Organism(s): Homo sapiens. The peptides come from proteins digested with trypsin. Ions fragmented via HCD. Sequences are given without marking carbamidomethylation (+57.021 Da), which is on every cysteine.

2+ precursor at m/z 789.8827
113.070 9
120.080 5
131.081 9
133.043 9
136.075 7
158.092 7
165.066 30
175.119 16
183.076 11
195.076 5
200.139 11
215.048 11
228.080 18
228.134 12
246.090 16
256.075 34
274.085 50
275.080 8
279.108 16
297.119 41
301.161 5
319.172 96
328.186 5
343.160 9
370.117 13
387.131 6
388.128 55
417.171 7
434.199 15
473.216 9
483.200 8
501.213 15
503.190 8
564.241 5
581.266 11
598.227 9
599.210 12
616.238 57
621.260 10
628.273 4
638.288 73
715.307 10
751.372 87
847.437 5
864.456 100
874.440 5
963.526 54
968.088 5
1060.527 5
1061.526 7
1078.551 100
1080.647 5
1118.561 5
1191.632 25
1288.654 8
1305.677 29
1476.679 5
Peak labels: 175.119 = y_1 +R | 319.172 = y_3 +GS | 434.199 = y_4 +D | 581.266 = y_5 +F | 638.288 = y_6 +G | 751.372 = y_7 +L | 864.456 = y_8 +I | 963.526 = y_9 +V | 1078.551 = y_10 +D | 1191.632 = y_11 +L | 1305.677 = y_12 +N | 274.085 = b_2 +[+42.0106]-AC | 388.128 = b_3 +N | 501.213 = b_4 +L | 616.238 = b_5 +D | 715.307 = b_6 +V | 158.092 = y_1-NH3 | 301.161 = y_3-H2O | 417.171 = y_4-NH3 | 564.241 = y_5-NH3 | 621.260 = y_6-NH3 | 847.437 = y_8-NH3 | 1061.526 = y_10-NH3 | 1288.654 = y_12-NH3 | 256.075 = b_2-H2O | 370.117 = b_3-H2O | 483.200 = b_4-H2O | 598.227 = b_5-H2O | 599.210 = b_5-NH3 | 246.090 = a_2 | 473.216 = a_4 | 200.139 = internal NL-CO | 228.134 = internal NL | 275.080 = internal CN | 328.186 = internal LDV | 343.160 = internal NLD | 503.190 = internal CNLD | 120.080 = immonium F | 133.043 = immonium C(cam)
Call: [+42.0106]-ACNLDVILGFDGSR [0.99]
Chemical formula: C67H107N19O23S; Calculated mass: 1577.7508 Da; Precursor mass error: +0.0 ppm; Backbone bonds with an ion: 11 of 13; Order taken from the database: A1-C2, G12-S13